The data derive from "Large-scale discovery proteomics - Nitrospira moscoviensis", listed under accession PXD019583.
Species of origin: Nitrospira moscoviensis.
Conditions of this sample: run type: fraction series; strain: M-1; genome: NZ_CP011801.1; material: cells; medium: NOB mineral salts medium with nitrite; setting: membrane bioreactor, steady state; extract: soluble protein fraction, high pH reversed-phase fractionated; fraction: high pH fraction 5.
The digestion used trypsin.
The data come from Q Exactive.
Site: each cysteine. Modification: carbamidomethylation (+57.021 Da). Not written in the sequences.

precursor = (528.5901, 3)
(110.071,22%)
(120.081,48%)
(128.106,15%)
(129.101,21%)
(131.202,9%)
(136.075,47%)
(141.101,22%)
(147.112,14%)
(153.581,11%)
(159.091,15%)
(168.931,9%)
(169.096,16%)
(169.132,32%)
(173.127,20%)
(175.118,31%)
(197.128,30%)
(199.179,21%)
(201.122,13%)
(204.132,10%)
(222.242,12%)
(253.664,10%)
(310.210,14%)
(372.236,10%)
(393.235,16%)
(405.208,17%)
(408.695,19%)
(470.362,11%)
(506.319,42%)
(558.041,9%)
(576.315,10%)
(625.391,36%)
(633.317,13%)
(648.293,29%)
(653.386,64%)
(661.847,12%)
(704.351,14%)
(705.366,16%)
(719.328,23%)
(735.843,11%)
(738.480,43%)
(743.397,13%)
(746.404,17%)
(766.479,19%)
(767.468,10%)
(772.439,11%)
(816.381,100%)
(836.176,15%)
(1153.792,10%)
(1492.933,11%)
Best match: VTWMGHEPVTAGNGK
Confidence: 0.90
Formula: C69H106N20O21S
Calculated monoisotopic mass: 1582.7562 Da
Share of listed intensity explained: 14%
Protein match: Sigma-54 dependent transcriptional regulator (NITMOv2_2895, A0A0K2GEB8)
Position in protein: 22-36
Residues whose order the peaks leave open: V1-T2, W3-E7, P8-N13
What each peak is:
719.33,b14(2+)
110.07,H immonium
129.10,y1-18
173.13,a2
159.09,W immonium
147.11,y1
201.12,b2
743.40,y8
204.13,y2
Likely interfering peptide: RHVLFIPANETER, charge 3, m/z 527.95; its peaks: y1 175.12, b3 393.24, y3 405.21, b4 506.32, y5 648.29, b5 653.39, y7 816.38